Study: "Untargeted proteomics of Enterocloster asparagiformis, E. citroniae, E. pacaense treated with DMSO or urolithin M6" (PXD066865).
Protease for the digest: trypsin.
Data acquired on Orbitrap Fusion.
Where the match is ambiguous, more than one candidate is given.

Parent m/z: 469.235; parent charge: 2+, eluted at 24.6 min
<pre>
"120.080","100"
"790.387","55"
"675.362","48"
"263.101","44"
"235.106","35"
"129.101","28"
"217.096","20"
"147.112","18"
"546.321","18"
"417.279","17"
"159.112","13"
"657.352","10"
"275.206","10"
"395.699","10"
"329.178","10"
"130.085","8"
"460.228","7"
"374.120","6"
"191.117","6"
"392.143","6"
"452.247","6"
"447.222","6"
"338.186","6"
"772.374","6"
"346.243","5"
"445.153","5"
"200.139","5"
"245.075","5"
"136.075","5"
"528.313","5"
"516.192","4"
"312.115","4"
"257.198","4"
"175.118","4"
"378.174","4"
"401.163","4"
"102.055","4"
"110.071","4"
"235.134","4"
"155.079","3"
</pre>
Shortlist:
- FDEEAAKK (0.99)
Elemental formula: C41H64N10O15; Order not shown by the fragments: none
What each peak is: 102.055 (imm. E); 120.080 (imm. F); 129.101 (y1-H2O); 130.085 (y1-NH3); 147.112 (y1); 200.139 (internal AK); 235.106 (a2); 245.075 (internal DE); 257.198 (y2-H2O); 263.101 (b2); 275.206 (y2); 329.178 (y6-H2O++); 338.186 (y6++); 346.243 (y3); 374.120 (internal DEE); 392.143 (b3); 395.699 (y7++); 401.163 (internal EEAA); 417.279 (y4); 445.153 (internal DEEA); 460.228 (precursor-H2O++); 528.313 (y5-H2O); 546.321 (y5); 657.352 (y6-H2O); 675.362 (y6); 772.374 (y7-H2O); 790.387 (y7)